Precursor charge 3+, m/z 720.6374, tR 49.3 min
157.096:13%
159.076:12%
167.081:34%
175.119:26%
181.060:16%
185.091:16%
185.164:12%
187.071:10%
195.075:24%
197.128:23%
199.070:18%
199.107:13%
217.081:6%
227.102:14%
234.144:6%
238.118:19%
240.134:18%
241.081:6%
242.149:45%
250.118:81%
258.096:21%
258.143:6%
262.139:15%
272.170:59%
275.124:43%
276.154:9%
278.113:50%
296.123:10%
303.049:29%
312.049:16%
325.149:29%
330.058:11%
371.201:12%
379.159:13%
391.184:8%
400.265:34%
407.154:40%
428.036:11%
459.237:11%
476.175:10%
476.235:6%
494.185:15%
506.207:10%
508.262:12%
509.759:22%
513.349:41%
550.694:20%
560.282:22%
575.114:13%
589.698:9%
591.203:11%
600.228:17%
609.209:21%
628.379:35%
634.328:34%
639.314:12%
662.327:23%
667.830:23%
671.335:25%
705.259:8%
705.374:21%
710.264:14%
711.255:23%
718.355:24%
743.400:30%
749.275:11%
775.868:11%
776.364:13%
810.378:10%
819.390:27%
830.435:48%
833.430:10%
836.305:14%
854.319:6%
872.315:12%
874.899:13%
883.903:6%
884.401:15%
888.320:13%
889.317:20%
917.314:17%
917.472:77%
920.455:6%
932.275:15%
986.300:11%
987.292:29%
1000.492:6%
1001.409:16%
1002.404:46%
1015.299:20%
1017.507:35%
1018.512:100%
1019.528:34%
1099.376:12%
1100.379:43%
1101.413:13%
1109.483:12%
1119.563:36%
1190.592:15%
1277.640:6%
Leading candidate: ESPES[Phospho]DTGSATTSSDDIKPR
Confidence: 0.60
Not ruled out: ES[Phospho]PESDTGSATTSSDDIKPR 0.40
Measured neutral mass: 2158.890 Da
Peak annotations (top candidate):
| m/z | ion |
|---|---|
| 175.119 | y(1) |
| 272.170 | y(2) |
| 400.265 | y(3) |
| 513.349 | y(4) |
| 628.379 | y(5) |
| 743.400 | y(6) |
| 830.435 | y(7) |
| 917.472 | y(8) |
| 459.237 | y(8)(2+) |
| 1018.512 | y(9) |
| 509.759 | y(9)(2+) |
| 1119.563 | y(10) |
| 560.282 | y(10)(2+) |
| 1190.592 | y(11) |
| 1277.640 | y(12) |
| 639.314 | y(12)(2+) |
| 667.830 | y(13)(2+) |
| 718.355 | y(14)(2+) |
| 775.868 | y(15)(2+) |
| 217.081 | b(2) |
| 1000.492 | y(9)-H2O |
| 810.378 | y(16)-H3PO4(2+) |
| 874.899 | y(17)-H3PO4(2+) |
| 199.070 | b(2)-H2O |
| 296.123 | b(3)-H2O |
| 872.315 | b(9)-H3PO4 |
| 776.364 | y(15)(2+) iso1 |

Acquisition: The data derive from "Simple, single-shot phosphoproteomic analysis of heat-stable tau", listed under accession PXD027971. The study's record names Macaca mulatta and Rattus norvegicus. Protease used: trypsin. Instrument for these spectra: Q Exactive.